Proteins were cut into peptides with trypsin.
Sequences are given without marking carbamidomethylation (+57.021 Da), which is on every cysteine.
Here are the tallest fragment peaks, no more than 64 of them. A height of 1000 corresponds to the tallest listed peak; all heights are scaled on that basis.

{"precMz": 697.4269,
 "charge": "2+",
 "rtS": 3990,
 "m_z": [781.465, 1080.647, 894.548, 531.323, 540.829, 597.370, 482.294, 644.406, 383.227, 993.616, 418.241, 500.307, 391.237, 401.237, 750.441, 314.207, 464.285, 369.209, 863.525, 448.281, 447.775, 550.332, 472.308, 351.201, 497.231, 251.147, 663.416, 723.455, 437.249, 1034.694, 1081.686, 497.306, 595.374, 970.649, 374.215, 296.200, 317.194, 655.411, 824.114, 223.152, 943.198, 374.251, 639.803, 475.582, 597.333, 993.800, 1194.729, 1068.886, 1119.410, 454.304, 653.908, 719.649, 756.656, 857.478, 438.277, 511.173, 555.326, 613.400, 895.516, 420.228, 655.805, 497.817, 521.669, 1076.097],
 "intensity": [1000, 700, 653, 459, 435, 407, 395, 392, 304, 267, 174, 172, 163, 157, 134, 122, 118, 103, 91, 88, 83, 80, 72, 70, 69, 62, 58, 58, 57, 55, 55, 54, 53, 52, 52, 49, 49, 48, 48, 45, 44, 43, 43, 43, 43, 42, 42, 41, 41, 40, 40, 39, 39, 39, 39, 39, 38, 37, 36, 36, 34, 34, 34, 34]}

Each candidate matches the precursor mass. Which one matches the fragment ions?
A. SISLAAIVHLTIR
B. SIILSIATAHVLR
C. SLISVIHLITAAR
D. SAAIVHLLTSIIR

Choose C, SLISVIHLITAAR.

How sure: very strong
Assignments:
y7	781.465
y10	1080.647
y8	894.548
y5	531.323
y10++	540.829
y11++	597.370
b5-H2O	482.294
y6	644.406
b4-H2O	383.227
y9	993.616
y4	418.241
b5	500.307
y7++	391.237
b4	401.237
b7	750.441
b3	314.207
b8	863.525
y8++ 13C	448.281
y8++	447.775
a5	472.308
int(IH)	251.147
int(SVIH)	437.249
y9++	497.306
b6-H2O	595.374
b3-H2O	296.200
y3	317.194
int(IH-CO)	223.152
y12++	653.908